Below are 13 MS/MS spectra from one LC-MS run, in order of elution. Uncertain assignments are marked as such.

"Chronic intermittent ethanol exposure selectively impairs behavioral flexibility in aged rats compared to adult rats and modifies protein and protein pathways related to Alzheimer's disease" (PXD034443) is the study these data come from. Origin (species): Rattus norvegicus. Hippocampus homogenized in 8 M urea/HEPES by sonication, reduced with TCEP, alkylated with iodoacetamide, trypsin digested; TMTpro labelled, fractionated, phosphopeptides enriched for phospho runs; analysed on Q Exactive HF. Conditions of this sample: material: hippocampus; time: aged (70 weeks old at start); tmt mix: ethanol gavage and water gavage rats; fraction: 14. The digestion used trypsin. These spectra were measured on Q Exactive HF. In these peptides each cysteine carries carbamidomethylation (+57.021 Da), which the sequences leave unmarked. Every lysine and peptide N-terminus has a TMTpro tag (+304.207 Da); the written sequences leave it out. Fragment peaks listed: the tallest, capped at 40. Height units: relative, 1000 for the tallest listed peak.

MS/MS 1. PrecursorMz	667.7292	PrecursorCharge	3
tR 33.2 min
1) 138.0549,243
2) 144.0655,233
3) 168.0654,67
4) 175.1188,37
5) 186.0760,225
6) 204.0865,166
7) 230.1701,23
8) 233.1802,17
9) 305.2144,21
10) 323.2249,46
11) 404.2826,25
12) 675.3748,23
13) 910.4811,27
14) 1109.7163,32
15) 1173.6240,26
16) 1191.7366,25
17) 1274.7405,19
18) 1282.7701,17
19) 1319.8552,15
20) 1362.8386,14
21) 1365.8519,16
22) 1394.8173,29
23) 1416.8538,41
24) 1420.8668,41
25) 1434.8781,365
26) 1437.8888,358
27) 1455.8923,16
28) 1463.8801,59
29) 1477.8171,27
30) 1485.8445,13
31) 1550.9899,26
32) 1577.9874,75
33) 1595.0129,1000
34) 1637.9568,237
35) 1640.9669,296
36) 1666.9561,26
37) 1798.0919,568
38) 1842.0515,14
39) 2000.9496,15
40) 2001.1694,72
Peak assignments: 175.1188 [y1]; 1191.7366 [y8]; 404.2826 [b1]; 1109.7163 [b5]; 1319.8552 [b7]; 138.0549 [ox HexNAc fragment]; 144.0655 [ox HexNAc fragment]; 168.0654 [ox HexNAc-2H2O]; 186.0760 [ox HexNAc-H2O]; 204.0865 [ox HexNAc]; 1595.0129 [Y0]; 1798.0919 [Y1]; 2001.1694 [prec]; 305.2144 [intact tag]
Sequences that fit:
1. VTTKAPITR plus O-linked sugar of composition HexNAc2 (+406.159 Da), site not determined - good, 90%

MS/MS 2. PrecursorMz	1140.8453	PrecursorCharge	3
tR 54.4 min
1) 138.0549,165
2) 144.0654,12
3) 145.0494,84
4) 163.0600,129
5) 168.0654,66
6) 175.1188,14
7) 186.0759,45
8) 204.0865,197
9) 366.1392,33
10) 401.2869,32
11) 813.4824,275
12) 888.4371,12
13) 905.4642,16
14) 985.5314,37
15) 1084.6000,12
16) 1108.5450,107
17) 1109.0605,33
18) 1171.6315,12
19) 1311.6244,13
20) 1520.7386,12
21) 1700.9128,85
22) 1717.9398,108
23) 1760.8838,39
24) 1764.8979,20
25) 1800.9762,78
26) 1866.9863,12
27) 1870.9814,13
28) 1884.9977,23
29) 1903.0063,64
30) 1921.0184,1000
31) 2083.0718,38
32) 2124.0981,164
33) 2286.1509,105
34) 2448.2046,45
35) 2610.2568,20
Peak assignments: 175.1188 [y1]; 401.2869 [y3]; 813.4824 [y7]; 985.5314 [y9]; 1084.6000 [y10]; 1171.6315 [y11]; 905.4642 [b6]; 888.4371 [b6-NH3]; 138.0549 [ox HexNAc fragment]; 144.0654 [ox HexNAc fragment]; 168.0654 [ox HexNAc-2H2O]; 186.0759 [ox HexNAc-H2O]; 204.0865 [ox HexNAc]; 366.1392 [ox HexHexNAc]; 1717.9398 [Y0]; 1921.0184 [Y1]; 2124.0981 [Y2]; 2286.1509 [Y3]; 2448.2046 [Y4]; 2610.2568 [Y5]
Sequences that fit:
1. N(HexNAc2Hex8)QSVGDPTVDLIR - good, 90%

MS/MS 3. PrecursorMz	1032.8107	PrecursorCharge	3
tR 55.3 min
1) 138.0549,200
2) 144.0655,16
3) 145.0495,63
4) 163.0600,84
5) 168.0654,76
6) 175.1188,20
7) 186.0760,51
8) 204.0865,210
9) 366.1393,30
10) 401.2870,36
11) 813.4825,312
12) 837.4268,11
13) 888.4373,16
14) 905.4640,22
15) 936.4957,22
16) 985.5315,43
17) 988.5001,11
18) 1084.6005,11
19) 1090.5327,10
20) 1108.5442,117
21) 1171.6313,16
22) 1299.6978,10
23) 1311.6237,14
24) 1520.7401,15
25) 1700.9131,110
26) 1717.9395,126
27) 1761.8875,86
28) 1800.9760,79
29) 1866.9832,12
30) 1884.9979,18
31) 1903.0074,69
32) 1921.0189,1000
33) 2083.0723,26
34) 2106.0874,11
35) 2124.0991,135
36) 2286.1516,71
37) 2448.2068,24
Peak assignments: 175.1188 [y1]; 401.2870 [y3]; 813.4825 [y7]; 985.5315 [y9]; 1084.6005 [y10]; 1171.6313 [y11]; 1299.6978 [y12]; 905.4640 [b6]; 888.4373 [b6-NH3]; 138.0549 [ox HexNAc fragment]; 144.0655 [ox HexNAc fragment]; 168.0654 [ox HexNAc-2H2O]; 186.0760 [ox HexNAc-H2O]; 204.0865 [ox HexNAc]; 366.1393 [ox HexHexNAc]; 1717.9395 [Y0]; 1921.0189 [Y1]; 2124.0991 [Y2]; 2286.1516 [Y3]; 2448.2068 [Y4]
Sequences that fit:
1. N(HexNAc2Hex6)QSVGDPTVDLIR - good, 90%

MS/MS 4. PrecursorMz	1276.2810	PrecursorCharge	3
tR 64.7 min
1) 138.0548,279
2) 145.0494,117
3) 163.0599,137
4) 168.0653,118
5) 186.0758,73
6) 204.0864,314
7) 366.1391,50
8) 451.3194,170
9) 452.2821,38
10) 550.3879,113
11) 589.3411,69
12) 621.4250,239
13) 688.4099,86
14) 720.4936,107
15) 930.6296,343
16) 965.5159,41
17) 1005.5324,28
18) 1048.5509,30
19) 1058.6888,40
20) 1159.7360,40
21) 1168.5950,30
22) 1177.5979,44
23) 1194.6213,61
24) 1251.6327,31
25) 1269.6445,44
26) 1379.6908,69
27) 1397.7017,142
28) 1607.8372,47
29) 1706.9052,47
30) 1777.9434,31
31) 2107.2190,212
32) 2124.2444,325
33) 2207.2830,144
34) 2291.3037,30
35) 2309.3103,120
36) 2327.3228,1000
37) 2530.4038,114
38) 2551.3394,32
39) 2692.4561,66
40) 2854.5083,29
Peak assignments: 451.3194 [y1]; 550.3879 [y2]; 621.4250 [y3]; 720.4936 [y4]; 930.6296 [y6]; 1058.6888 [y7]; 1159.7360 [y8]; 452.2821 [b1]; 589.3411 [b2]; 688.4099 [b3]; 965.5159 [b5]; 1194.6213 [b7]; 1048.5509 [b6-H2O]; 1177.5979 [b7-NH3]; 138.0548 [ox HexNAc fragment]; 168.0653 [ox HexNAc-2H2O]; 186.0758 [ox HexNAc-H2O]; 204.0864 [ox HexNAc]; 366.1391 [ox HexHexNAc]; 2124.2444 [Y0]; 2327.3228 [Y1]; 2530.4038 [Y2]; 2692.4561 [Y3]; 2854.5083 [Y4]
Sequences that fit:
1. FHVN(HexNAc2Hex8)YTQPLVAVK - good, 90%

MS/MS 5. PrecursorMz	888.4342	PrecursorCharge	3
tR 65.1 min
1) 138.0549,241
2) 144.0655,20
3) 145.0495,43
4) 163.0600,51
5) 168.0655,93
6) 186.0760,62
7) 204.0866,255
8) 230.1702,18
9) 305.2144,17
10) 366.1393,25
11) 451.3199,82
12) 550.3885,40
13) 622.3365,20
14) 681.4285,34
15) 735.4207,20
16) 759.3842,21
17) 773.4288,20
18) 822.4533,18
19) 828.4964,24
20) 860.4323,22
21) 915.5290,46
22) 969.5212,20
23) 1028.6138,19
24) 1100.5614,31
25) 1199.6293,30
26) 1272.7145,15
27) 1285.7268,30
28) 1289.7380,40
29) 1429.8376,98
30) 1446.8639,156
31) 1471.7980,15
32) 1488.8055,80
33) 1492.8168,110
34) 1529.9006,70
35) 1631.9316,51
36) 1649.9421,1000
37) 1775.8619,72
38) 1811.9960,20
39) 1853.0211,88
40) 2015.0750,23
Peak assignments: 451.3199 [y1]; 550.3885 [y2]; 681.4285 [y3]; 828.4964 [y4]; 915.5290 [y5]; 1028.6138 [y6]; 138.0549 [ox HexNAc fragment]; 144.0655 [ox HexNAc fragment]; 168.0655 [ox HexNAc-2H2O]; 186.0760 [ox HexNAc-H2O]; 204.0866 [ox HexNAc]; 366.1393 [ox HexHexNAc]; 1446.8639 [Y0]; 1649.9421 [Y1]; 1853.0211 [Y2]; 2015.0750 [Y3]; 305.2144 [intact tag]
Sequences that fit:
1. N(HexNAc2Hex5)ISFMVK - good, 90%

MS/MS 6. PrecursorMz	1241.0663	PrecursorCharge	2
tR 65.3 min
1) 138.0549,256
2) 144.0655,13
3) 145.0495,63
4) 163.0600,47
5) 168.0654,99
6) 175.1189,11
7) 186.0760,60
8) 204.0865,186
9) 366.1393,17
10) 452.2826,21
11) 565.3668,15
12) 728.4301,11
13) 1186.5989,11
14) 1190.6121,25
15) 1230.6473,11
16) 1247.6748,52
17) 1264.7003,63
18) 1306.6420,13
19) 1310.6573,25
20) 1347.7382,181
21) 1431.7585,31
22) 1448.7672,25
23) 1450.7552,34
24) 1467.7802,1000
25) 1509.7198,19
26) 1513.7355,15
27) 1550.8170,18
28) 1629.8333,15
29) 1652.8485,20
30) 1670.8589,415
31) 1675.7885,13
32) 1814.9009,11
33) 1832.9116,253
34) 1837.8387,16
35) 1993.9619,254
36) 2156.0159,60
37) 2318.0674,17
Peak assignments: 175.1189 [y1]; 452.2826 [b1]; 565.3668 [b2]; 728.4301 [b3]; 138.0549 [ox HexNAc fragment]; 144.0655 [ox HexNAc fragment]; 168.0654 [ox HexNAc-2H2O]; 186.0760 [ox HexNAc-H2O]; 204.0865 [ox HexNAc]; 366.1393 [ox HexHexNAc]; 1264.7003 [Y0]; 1467.7802 [Y1]; 1670.8589 [Y2]; 1832.9116 [Y3]
Sequences that fit:
1. FLYN(HexNAc2Hex5)FTR - good, 90%

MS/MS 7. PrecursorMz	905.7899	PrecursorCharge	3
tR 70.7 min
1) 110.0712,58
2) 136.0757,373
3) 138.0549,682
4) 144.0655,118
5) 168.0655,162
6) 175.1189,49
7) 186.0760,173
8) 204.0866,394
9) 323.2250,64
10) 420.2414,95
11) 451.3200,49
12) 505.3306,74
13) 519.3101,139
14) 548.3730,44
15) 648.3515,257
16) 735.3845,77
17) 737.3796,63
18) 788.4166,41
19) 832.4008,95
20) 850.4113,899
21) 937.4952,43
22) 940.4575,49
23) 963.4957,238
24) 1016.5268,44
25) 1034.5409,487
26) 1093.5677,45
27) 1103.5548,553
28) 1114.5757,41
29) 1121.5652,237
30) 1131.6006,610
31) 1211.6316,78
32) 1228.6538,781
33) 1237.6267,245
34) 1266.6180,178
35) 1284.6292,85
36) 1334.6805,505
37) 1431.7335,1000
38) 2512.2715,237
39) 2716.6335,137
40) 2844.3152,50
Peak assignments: 175.1189 [y1]; 737.3796 [y7]; 937.4952 [y9]; 1131.6006 [y11]; 1228.6538 [y12]; 420.2414 [b1]; 519.3101 [b2]; 648.3515 [b3]; 735.3845 [b4]; 850.4113 [b5]; 963.4957 [b6]; 1034.5409 [b7]; 1121.5652 [b8]; 1284.6292 [b9]; 1114.5757 [y11-NH3]; 1211.6316 [y12-NH3]; 832.4008 [b5-H2O]; 1016.5268 [b7-H2O]; 1103.5548 [b8-H2O]; 1266.6180 [b9-H2O]; 1093.5677 [a8]; 138.0549 [ox HexNAc fragment]; 144.0655 [ox HexNAc fragment]; 168.0655 [ox HexNAc-2H2O]; 186.0760 [ox HexNAc-H2O]; 204.0866 [ox HexNAc]; 2512.2715 [Y0]; 136.0757 [Y immonium]
Sequences that fit:
1. DVESDLASYPPPTVSSSLTSR with O-linked sugar of composition HexNAc1 (+203.079 Da) (unlocalised) - good, 90%

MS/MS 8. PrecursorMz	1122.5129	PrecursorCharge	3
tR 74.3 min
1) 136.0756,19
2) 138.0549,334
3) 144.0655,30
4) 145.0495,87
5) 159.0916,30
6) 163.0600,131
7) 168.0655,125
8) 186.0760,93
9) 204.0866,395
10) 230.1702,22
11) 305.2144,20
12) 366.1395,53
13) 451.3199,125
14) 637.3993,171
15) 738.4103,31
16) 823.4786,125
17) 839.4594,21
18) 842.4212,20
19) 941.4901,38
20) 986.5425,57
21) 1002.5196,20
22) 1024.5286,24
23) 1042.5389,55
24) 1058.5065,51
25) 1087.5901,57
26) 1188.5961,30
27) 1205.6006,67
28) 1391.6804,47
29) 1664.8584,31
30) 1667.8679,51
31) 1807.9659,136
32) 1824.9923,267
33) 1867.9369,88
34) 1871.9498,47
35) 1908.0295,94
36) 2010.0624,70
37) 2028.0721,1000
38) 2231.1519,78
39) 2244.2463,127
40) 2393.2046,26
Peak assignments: 451.3199 [y1]; 637.3993 [y2]; 823.4786 [y3]; 986.5425 [y4]; 1087.5901 [y5]; 738.4103 [b4]; 839.4594 [b5]; 1002.5196 [b6]; 1188.5961 [b7]; 138.0549 [ox HexNAc fragment]; 144.0655 [ox HexNAc fragment]; 168.0655 [ox HexNAc-2H2O]; 186.0760 [ox HexNAc-H2O]; 204.0866 [ox HexNAc]; 366.1395 [ox HexHexNAc]; 1824.9923 [Y0]; 2028.0721 [Y1]; 2231.1519 [Y2]; 2393.2046 [Y3]; 136.0756 [Y immonium]; 159.0916 [W immonium]; 305.2144 [intact tag]
Sequences that fit:
1. GYN(HexNAc2Hex7)VTYWWK - good, 90%

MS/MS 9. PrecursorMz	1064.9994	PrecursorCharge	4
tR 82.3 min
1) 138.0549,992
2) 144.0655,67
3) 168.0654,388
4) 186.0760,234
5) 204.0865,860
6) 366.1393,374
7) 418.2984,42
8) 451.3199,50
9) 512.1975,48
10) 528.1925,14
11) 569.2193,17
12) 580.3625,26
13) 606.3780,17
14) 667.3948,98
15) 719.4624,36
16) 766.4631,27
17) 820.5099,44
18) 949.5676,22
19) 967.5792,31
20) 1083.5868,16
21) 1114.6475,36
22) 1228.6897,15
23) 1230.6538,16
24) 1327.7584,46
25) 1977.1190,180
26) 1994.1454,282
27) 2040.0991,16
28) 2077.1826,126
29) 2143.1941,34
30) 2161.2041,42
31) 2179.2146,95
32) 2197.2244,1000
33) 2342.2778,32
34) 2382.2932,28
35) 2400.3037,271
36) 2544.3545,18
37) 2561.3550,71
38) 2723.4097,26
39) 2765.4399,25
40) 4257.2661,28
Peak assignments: 451.3199 [y1]; 580.3625 [y2]; 667.3948 [y3]; 766.4631 [y4]; 418.2984 [b1]; 606.3780 [b3]; 719.4624 [b4]; 820.5099 [b5]; 967.5792 [b6]; 1114.6475 [b7]; 1228.6897 [b8]; 1327.7584 [b9]; 949.5676 [b6-H2O]; 138.0549 [ox HexNAc fragment]; 144.0655 [ox HexNAc fragment]; 168.0654 [ox HexNAc-2H2O]; 186.0760 [ox HexNAc-H2O]; 204.0865 [ox HexNAc]; 366.1393 [ox HexHexNAc]; 512.1975 [ox HexHexNAcFuc]; 528.1925 [ox Hex2HexNAc]; 1994.1454 [Y0]; 2197.2244 [Y1]; 2400.3037 [Y2]
Sequences that fit:
1. ISTLTFFNVSEK carrying about 2263 Da of N-glycan of unsettled composition - good, 90%

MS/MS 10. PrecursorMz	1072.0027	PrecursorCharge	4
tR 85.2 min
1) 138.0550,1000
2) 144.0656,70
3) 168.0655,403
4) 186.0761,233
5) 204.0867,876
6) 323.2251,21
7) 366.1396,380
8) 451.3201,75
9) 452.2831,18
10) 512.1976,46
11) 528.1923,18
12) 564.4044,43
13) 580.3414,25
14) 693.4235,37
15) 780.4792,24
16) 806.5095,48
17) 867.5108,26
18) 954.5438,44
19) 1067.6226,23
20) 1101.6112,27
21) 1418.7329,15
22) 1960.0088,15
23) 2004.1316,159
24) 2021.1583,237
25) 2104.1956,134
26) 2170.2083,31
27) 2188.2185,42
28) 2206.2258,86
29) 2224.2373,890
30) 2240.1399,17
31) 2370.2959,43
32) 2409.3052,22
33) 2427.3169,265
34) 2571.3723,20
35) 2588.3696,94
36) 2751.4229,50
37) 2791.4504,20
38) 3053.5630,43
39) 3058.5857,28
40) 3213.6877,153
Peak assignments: 451.3201 [y1]; 564.4044 [y2]; 780.4792 [y4]; 867.5108 [y5]; 954.5438 [y6]; 1101.6112 [y7]; 452.2831 [b1]; 580.3414 [b2]; 693.4235 [b3]; 806.5095 [b4]; 1067.6226 [b6]; 138.0550 [ox HexNAc fragment]; 144.0656 [ox HexNAc fragment]; 168.0655 [ox HexNAc-2H2O]; 186.0761 [ox HexNAc-H2O]; 204.0867 [ox HexNAc]; 366.1396 [ox HexHexNAc]; 512.1976 [ox HexHexNAcFuc]; 528.1923 [ox Hex2HexNAc]; 2021.1583 [Y0]; 2224.2373 [Y1]; 2370.2959 [Y1+Fuc]; 2427.3169 [Y2]; 2751.4229 [Y4]
Sequences that fit:
1. FQLLNFSSSELK carrying about 2264 Da of N-glycan of unsettled composition - good, 90%

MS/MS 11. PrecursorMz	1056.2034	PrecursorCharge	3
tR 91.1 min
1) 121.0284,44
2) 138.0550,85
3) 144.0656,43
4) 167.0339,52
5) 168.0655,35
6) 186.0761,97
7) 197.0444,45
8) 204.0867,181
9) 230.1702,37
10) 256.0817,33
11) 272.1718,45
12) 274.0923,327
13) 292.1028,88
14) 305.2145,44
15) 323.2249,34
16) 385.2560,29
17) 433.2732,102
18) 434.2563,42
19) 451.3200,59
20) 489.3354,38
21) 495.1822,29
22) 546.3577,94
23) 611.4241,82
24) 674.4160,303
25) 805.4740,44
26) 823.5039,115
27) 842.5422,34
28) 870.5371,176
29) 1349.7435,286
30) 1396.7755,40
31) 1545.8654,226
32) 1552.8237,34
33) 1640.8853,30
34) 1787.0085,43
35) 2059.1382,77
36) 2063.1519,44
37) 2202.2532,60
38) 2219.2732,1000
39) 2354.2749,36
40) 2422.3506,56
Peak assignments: 272.1718 [y2]; 385.2560 [y3]; 611.4241 [y5]; 823.5039 [y7]; 1349.7435 [y12]; 1545.8654 [y14]; 1787.0085 [y16]; 433.2732 [b1]; 546.3577 [b2]; 674.4160 [b3]; 870.5371 [b5]; 1396.7755 [b10]; 842.5422 [a5]; 138.0550 [ox HexNAc fragment]; 144.0656 [ox HexNAc fragment]; 168.0655 [ox HexNAc-2H2O]; 186.0761 [ox HexNAc-H2O]; 204.0867 [ox HexNAc]; 274.0923 [ox NeuAc-H2O]; 292.1028 [ox NeuAc]; 2219.2732 [Y0]; 2422.3506 [Y1]; 305.2145 [intact tag]
Sequences that fit:
1. QLQPVPAT(O-HexNAc1Hex1NeuAc2)QEPDIILPR - good, 90%

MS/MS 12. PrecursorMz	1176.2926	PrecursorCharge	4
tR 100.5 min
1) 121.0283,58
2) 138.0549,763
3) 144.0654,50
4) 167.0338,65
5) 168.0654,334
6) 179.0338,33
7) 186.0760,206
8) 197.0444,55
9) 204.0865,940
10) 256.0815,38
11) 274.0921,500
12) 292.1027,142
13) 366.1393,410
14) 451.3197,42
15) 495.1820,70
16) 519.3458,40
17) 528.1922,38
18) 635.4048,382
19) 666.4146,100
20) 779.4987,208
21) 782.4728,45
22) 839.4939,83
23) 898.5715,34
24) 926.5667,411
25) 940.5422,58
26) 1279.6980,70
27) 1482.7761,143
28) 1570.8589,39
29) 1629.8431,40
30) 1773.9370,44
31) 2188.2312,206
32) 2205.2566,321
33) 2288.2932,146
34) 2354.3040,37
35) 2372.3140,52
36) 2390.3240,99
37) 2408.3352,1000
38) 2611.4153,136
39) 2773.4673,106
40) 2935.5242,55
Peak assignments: 451.3197 [y1]; 635.4048 [y3]; 782.4728 [y4]; 839.4939 [y5]; 940.5422 [y6]; 1279.6980 [y9]; 519.3458 [b2]; 666.4146 [b3]; 779.4987 [b4]; 926.5667 [b5]; 1570.8589 [b11]; 898.5715 [a5]; 138.0549 [ox HexNAc fragment]; 144.0654 [ox HexNAc fragment]; 168.0654 [ox HexNAc-2H2O]; 186.0760 [ox HexNAc-H2O]; 204.0865 [ox HexNAc]; 366.1393 [ox HexHexNAc]; 528.1922 [ox Hex2HexNAc]; 2205.2566 [Y0]; 2408.3352 [Y1]; 2611.4153 [Y2]; 2773.4673 [Y3]; 2935.5242 [Y4]
Sequences that fit:
1. TLFLFPNQTGFPSK plus an N-glycan near 2497 Da; its composition is open - good, 90%

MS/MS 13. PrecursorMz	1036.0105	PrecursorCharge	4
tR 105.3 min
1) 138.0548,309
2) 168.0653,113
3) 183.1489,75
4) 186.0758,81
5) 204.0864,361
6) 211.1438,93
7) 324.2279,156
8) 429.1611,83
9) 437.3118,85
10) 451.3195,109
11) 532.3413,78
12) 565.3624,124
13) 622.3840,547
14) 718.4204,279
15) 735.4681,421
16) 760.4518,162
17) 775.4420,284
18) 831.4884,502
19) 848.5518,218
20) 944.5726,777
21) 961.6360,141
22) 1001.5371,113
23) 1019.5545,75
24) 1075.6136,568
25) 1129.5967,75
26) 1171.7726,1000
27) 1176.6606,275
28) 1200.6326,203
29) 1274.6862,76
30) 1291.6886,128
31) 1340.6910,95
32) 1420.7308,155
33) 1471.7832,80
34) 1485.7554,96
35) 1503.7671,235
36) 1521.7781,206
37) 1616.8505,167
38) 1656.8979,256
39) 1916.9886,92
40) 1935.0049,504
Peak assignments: nothing assigned
Sequences that fit: no confident match